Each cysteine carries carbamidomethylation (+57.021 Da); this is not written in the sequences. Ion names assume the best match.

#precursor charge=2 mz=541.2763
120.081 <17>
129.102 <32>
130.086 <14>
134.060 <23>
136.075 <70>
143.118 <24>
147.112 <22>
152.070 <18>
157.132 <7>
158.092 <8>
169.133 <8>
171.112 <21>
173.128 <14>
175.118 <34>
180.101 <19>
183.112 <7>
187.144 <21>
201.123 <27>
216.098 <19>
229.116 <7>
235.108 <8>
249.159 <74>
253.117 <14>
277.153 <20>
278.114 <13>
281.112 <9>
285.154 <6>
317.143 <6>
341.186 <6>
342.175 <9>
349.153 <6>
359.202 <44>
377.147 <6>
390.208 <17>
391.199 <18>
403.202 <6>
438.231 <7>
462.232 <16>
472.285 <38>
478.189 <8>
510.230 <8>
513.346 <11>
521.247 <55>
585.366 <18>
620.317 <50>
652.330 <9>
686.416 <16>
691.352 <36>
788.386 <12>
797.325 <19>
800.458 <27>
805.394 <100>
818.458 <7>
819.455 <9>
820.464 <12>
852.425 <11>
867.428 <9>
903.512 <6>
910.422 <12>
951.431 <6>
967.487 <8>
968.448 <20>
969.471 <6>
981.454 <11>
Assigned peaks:
mz,ion
136.075,imm(Y)
143.118,internal-AV-CO
158.092,y1-NH3+
171.112,internal-AV
175.118,y1+
216.098,internal-SAG
249.159,a2+
277.153,b2+
278.114,internal-YN
285.154,internal-NAV
390.208,y4+
391.199,b3+
403.202,y8++
462.232,b4+
521.247,y5+
620.317,y6+
691.352,y7+
805.394,y8+
951.431,y9-NH3+
Top candidate: LYNAVMSAGR
Chance of being right: 99%
PTMs: none | Elemental formula: C46H76N14O14S | Calculated mass: 1080.5386 Da | Mass error: -0.5 ppm | Matched intensity: 48% | Cleavages seen: 6 of 9 | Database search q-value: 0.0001 | Protein: Dimethylglycine dehydrogenase, mitochondrial (CELE_Y37E3.17, A0A486WWC6) | Precursor neutral mass: 1080.538 Da | Stretches of unproven order: L1-Y2, S7-G9

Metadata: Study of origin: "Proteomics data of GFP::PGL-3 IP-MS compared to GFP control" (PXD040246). organism=Caenorhabditis elegans. The sample: material: embryos; treatment: heat stress (26 °C); extract: GFP-Trap immunoprecipitation. Digested with trypsin. These are HCD spectra acquired on Orbitrap Exploris 480.